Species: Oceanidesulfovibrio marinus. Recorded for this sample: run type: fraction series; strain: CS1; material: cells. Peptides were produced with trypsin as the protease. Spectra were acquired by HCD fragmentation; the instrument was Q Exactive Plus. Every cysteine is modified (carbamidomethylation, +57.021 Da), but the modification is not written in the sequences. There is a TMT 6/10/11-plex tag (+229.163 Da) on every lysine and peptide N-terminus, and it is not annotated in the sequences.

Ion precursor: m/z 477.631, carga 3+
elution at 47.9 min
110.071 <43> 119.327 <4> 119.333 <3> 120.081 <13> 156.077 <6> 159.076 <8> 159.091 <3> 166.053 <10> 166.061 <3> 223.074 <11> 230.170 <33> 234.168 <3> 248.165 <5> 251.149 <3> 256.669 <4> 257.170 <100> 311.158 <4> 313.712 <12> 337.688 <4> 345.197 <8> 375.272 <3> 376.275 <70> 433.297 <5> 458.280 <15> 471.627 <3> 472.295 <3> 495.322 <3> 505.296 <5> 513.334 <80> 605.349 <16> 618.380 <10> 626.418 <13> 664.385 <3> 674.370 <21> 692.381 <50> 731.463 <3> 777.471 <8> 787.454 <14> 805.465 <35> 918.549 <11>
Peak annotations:
| m/z | ion |
|---|---|
| 257.170 | y(2)++ |
| 513.334 | y(2) |
| 376.275 | y(1) |
| 692.381 | b(4) |
| 110.071 | imm H |
| 805.465 | b(5) |
| 230.170 | tag ion |
| 674.370 | b(4)-H2O |
| 605.349 | b(3) |
| 458.280 | b(2) |
| 787.454 | b(5)-H2O |
| 120.081 | imm F |
| 626.418 | y(3) |
| 313.712 | y(3)++ |
| 918.549 | b(6) |
| 345.197 | b(1) |
| 777.471 | a(5) |
| 471.627 | prec-H2O+++ |
| 251.149 | internal IH |
| 495.322 | y(2)-H2O |
| 664.385 | a(4) |
Suggested sequence: DIFSLIHK
Est. probability: 99%
Modified residues: only the fixed ones; Theoretical neutral mass: 1429.8699 Da; Matched intensity: 85%; Backbone bonds with an ion: 7 of 7; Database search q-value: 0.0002